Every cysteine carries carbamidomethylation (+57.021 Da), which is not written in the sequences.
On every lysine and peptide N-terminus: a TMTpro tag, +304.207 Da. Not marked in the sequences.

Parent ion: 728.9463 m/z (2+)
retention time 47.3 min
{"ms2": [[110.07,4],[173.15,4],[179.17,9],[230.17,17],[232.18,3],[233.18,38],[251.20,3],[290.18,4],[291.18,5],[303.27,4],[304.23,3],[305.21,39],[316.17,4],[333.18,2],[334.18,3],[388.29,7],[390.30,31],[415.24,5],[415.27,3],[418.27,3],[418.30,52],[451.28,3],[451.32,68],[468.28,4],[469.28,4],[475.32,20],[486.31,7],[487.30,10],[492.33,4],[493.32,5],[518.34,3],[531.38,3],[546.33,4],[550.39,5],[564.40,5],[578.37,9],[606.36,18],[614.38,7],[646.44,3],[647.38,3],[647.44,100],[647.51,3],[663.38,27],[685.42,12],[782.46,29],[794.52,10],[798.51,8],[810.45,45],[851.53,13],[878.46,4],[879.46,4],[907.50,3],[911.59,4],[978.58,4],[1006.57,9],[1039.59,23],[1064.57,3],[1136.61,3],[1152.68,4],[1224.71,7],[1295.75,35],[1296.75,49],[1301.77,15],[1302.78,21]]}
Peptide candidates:
1. IGMGFPVK (confidence 0.99)
Mods: only the fixed ones; Chemical formula: C56[13C]14H115N11[15N]4O15S; Monoisotopic mass: 1455.8769 Da; Explained intensity: 59%; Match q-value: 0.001; Species: Homo sapiens; Neutral mass: 1455.878 Da; Termini: one end was not made by the enzyme; Residues whose order the peaks leave open: none
Explained peaks: whole tag 305.21, a1 390.30, b1 418.30, y1 451.32, b2 475.32, y2 550.39, a3 578.37, b3 606.36, y3 647.44, b4 663.38, a5 782.46, y4 794.52, b5 810.45, y5 851.53, b6 907.50, a7 978.58, b7 1006.57, y7 1039.59

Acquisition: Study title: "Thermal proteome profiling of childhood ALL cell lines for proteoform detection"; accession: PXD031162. Sample organism: Homo sapiens. Cells heated 3 min at 8 temperatures (41–63 °C), freeze-thaw lysis, soluble fraction digested with Lys-C/trypsin, TMTpro 16-plex labeled (two cell lines per set), HiRIEF fractionation (pI 3-10), nanoLC C18 on Q Exactive HF, DDA top5 HCD. Sample details: material: cells; health: childhood B cell precursor acute lymphoblastic leukemia; extract: soluble protein after heat treatment; fraction: 56. The digest was prepared with trypsin. The instrument was Q Exactive HF, and the fragmentation method was HCD.